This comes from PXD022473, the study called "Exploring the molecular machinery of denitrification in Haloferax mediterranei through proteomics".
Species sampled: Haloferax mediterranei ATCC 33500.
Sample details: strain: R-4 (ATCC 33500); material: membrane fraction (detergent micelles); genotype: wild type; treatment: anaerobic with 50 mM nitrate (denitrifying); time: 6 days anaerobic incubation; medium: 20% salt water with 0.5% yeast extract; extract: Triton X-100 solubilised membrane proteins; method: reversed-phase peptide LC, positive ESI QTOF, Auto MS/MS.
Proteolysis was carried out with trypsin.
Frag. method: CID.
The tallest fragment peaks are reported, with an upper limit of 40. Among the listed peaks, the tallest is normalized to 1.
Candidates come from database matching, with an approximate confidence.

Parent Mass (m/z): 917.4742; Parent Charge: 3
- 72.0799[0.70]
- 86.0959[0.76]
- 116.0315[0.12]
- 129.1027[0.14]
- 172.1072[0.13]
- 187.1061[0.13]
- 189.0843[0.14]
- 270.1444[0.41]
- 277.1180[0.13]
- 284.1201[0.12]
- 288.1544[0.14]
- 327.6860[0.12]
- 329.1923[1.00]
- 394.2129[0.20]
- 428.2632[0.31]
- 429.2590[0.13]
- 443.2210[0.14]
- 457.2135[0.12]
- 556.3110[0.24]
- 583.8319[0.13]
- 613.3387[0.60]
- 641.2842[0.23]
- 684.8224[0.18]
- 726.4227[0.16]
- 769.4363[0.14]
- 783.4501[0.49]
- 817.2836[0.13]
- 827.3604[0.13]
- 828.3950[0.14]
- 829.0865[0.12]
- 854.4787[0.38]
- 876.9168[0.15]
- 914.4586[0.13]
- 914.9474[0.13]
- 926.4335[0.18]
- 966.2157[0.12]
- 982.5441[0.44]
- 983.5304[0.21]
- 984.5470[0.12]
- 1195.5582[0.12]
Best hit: TSVPADEVEWVSLGNAIQAGIGQVPGR
Estimated probability: 90%
Modifications: none
Formula: C120H192N34O40
Calculated monoisotopic mass: 2749.4035 Da
Precursor mass error: -1.0 ppm
Backbone bonds with an ion: 12 of 26
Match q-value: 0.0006
Organism: Haloferax mediterranei
Order not fixed by the main ion series: T1-S2, P4-V11, S12-N15, A16-I17, P25-R27
Fragment assignments:
72.0799,imm V
86.0959,imm L/I
187.1061,int. SV
189.0843,b2
270.1444,b3-H2O
288.1544,b3
329.1923,y3
428.2632,y4
556.3110,y5
583.8319,y12^2
613.3387,y6
726.4227,y7
769.4363,y16^2
783.4501,y8
854.4787,y9
982.5441,y10
1195.5582,b11-H2O